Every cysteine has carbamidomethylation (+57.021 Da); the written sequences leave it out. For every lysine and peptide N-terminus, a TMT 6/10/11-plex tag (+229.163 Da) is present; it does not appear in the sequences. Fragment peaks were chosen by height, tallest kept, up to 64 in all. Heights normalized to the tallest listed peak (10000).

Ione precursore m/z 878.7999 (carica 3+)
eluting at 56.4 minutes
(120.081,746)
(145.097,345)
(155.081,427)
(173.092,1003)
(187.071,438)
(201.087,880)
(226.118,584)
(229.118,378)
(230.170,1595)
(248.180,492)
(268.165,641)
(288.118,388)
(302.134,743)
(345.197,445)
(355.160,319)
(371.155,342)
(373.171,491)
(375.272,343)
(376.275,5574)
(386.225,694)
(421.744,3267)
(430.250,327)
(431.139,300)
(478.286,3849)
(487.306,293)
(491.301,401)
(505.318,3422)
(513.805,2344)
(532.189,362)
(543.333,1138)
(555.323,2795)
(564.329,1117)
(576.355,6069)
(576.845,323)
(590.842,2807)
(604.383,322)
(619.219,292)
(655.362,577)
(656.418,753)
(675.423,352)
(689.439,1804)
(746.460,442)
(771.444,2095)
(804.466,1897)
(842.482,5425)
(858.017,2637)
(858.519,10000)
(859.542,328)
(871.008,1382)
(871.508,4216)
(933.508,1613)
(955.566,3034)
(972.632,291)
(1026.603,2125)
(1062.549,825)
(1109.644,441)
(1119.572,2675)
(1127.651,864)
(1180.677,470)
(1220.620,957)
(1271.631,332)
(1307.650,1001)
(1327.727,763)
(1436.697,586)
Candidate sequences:
#1 EAILDAIATAESTGEEDIAEK (99%)
PTMs: only the fixed ones
Molecular formula: C107[13C]8H190N24[15N]2O43
Backbone bonds with an ion: 19 of 20
Protein match: Phosphoenolpyruvate synthase (DQK91_06945, A0A6P1ZK04)
Measured neutral mass: 2633.378 Da
Assignments: 376.275 (y1), 505.318 (y2), 576.355 (y3), 689.439 (y4), 804.466 (y5), 933.508 (y6), 1062.549 (y7), 1119.572 (y8), 1220.620 (y9), 1307.650 (y10), 1436.697 (y11), 430.250 (b2), 543.333 (b3), 656.418 (b4), 771.444 (b5), 842.482 (b6), 955.566 (b7), 1026.603 (b8), 1127.651 (b9), 1327.727 (b11), 487.306 (y2-18), 1109.644 (b9-18), 1180.677 (b10-18), 145.097 (internal AT-28), 155.081 (internal AT-18), 173.092 (internal AT), 187.071 (internal DA), 201.087 (internal AE), 229.118 (internal LD), 288.118 (internal AES), 302.134 (internal TAE), 373.171 (internal ATAE), 431.139 (internal GEED), 230.170 (whole tag)

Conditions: The sample material stems from Oceanidesulfovibrio marinus. Cells lysed by sonication in 8 M urea; reduced, alkylated, trypsin digested; TMT labelled, pooled; high-pH reverse-phase fractionation; nanoLC-MS/MS on Q Exactive Plus, NSI positive mode, data-dependent acquisition. The sample: run type: fraction series; strain: CS1; material: cells. The proteins were cleaved with trypsin. Acquired on Q Exactive Plus with HCD.